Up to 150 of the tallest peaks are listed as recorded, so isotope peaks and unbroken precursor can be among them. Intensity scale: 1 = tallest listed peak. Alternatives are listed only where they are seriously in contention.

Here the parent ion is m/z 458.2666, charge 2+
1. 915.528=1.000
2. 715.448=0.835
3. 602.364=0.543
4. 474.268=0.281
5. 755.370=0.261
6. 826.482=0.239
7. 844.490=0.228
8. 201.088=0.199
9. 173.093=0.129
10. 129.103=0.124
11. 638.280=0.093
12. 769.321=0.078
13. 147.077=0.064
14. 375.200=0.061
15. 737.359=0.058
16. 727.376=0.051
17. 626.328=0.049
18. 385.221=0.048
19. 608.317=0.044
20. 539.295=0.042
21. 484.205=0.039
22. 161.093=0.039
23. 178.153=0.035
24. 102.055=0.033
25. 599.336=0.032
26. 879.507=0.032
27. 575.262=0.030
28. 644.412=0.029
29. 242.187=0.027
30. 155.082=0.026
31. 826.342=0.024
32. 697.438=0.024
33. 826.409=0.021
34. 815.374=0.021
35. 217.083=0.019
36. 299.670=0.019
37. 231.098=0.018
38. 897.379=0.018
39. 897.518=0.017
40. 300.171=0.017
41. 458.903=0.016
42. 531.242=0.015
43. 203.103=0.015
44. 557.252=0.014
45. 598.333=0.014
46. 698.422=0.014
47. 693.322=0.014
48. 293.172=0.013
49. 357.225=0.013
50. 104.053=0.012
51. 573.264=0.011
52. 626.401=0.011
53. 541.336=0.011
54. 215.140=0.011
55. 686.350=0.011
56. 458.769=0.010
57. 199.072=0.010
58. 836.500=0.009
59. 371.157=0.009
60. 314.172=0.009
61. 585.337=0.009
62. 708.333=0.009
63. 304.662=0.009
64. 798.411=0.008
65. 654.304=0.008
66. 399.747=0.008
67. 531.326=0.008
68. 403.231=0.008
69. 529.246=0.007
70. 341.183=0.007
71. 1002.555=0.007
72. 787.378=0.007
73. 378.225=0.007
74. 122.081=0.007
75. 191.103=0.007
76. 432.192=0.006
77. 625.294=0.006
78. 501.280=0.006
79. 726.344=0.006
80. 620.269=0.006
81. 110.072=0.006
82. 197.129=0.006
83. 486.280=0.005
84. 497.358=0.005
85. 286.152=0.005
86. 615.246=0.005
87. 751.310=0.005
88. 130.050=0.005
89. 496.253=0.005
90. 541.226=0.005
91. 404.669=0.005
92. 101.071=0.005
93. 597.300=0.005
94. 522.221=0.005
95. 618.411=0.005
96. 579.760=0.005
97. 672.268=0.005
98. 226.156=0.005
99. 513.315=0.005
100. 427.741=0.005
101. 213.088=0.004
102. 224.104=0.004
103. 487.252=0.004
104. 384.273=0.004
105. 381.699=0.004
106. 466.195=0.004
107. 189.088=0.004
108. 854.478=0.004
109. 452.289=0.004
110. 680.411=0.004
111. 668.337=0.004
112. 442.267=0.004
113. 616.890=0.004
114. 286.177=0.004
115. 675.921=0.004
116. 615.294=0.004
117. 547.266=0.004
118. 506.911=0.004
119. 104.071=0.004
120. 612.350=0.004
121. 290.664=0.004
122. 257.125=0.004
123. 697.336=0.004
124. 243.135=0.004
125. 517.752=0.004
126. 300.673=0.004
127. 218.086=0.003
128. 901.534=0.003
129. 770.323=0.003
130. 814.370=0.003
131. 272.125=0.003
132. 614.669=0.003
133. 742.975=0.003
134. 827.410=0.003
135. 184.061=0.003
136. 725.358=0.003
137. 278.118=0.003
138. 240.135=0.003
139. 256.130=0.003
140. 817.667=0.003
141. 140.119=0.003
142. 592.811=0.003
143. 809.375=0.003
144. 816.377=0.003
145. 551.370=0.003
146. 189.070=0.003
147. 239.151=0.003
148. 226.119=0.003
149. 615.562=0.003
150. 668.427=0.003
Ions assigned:
immonium E: 102.055
a2: 173.093
b2: 201.088
internal EI-CO: 215.140
internal IK: 242.187
internal EI: 243.135
internal RE: 286.152
a3: 286.177
y5-NH3++: 293.172
b3: 314.172
y3: 375.200
internal KVR: 384.273
internal VRE: 385.221
b4: 442.267
y4: 474.268
internal IKVR: 497.358
internal KVRE: 513.315
b5: 541.336
y5-NH3: 585.337
y5: 602.364
b6-NH3: 680.411
b6: 697.438
y6-NH3: 698.422
y6: 715.448
b7: 826.482
y7: 844.490
precursor: 915.528
ID: AEIKVREA
Confidence: 99%
Molecular formula: C39H70N12O13 | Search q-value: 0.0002 | Neutral mass: 914.519 Da | Order not fixed by the main ion series: none

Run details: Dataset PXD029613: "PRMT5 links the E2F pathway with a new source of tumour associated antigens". Organism: Homo sapiens. The sample: strain: HCT116; material: colon cancer cells. Digestion protocol: none (no protease). Mass spectrometer used: Orbitrap Fusion Lumos.